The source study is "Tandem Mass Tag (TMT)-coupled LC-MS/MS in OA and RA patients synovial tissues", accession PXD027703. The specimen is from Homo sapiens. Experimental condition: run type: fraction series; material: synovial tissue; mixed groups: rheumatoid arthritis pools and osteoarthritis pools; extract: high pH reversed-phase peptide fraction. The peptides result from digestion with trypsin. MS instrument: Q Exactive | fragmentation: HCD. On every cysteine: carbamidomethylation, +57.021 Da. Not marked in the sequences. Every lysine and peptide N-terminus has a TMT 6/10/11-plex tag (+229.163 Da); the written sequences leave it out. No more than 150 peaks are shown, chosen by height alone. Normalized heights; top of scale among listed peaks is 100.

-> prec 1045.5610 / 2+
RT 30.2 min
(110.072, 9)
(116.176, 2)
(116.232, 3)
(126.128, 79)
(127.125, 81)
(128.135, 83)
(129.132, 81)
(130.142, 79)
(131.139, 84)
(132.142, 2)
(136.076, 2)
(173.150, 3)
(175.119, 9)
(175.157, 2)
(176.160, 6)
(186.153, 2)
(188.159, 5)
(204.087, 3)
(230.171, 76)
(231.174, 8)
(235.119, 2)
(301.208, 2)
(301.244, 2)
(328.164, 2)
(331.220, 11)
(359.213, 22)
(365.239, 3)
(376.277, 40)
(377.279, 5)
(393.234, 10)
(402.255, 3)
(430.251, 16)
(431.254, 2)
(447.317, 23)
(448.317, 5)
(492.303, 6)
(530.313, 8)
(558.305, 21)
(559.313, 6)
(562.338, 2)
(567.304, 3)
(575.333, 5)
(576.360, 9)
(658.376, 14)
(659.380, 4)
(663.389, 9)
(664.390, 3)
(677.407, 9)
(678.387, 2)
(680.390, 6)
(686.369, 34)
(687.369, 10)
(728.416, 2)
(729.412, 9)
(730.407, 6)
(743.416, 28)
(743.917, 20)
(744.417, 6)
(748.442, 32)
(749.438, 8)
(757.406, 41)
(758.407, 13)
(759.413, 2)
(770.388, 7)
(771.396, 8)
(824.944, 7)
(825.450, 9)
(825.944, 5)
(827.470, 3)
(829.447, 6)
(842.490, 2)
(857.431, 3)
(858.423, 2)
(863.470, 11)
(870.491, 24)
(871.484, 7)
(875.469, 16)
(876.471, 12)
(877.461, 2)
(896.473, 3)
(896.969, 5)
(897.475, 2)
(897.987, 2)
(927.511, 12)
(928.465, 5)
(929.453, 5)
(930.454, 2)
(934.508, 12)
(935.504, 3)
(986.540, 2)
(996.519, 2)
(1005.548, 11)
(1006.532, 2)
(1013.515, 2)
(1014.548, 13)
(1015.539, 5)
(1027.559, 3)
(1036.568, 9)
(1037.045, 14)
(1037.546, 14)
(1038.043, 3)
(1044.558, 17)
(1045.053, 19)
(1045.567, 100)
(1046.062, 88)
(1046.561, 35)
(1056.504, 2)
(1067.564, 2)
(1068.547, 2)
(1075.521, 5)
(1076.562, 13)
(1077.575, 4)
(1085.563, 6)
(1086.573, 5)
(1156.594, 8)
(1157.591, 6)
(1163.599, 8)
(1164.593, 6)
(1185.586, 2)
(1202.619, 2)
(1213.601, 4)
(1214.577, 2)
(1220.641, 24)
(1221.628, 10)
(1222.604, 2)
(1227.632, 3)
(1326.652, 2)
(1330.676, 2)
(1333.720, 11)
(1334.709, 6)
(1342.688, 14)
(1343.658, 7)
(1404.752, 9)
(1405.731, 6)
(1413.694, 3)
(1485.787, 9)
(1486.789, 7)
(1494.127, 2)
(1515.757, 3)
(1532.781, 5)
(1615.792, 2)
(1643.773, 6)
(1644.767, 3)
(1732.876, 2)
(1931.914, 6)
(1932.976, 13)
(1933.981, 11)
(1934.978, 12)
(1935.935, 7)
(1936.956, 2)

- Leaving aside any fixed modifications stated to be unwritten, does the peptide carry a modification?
  Negative.

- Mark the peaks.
  - 376.277: y1
- 447.317: y2
- 576.360: y3
- 677.407: y4
- 748.442: y5
- 863.470: y6
- 934.508: y7
- 1005.548: y8
- 1076.562: y9
- 1163.599: y10
- 1220.641: y11
- 1333.720: y12
- 1404.752: y13
- 1532.781: y14
- 359.213: b1
- 430.251: b2
- 558.305: b3
- 686.369: b4
- 757.406: b5
- 870.491: b6
- 927.511: b7
- 1014.548: b8
- 1085.563: b9
- 1156.594: b10
- 1227.632: b11
- 1342.688: b12
- 1413.694: b13
- 1202.619: y11-H2O
- 1515.757: y14-NH3
- 996.519: b8-H2O
- 1067.564: b9-H2O
- 1068.547: b9-NH3
- 331.220: a1
- 402.255: a2
- 530.313: a3
- 658.376: a4
- 729.412: a5
- 842.490: a6
- 1036.568: precursor-H2O++
- 1037.045: precursor-NH3++
- 1045.567: precursor++
- 328.164: internal AQQ
- 230.171: tag ion
- 126.128: reporter
- 127.125: reporter
- 128.135: reporter
- 129.132: reporter
- 130.142: reporter
- 131.139: reporter
- 132.142: reporter isotope
- 231.174: tag ion isotope
- 377.279: y1 isotope
- 431.254: b2 isotope
- 448.317: y2 isotope
- 559.313: b3 isotope
- 659.380: a4 isotope
- 687.369: b4 isotope
- 758.407: b5 isotope
- 759.413: b5 2nd isotope
- 935.504: y7 isotope
- 1037.546: precursor-NH3++ isotope
- 1038.043: precursor-NH3++ 2nd isotope
- 1046.062: precursor++ isotope
- 1046.561: precursor++ 2nd isotope
- 1077.575: y9 isotope
- 1086.573: b9 isotope
- 1157.591: b10 isotope
- 1164.593: y10 isotope

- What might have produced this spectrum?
  EAQQALGSAAADATEAK
Posterior probability: 0.99

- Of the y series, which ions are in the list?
  y1, y2, y3, y4, y5, y6, y7, y8, y9, y10, y11, y12, y13 and y14.

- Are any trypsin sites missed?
  Count: 0.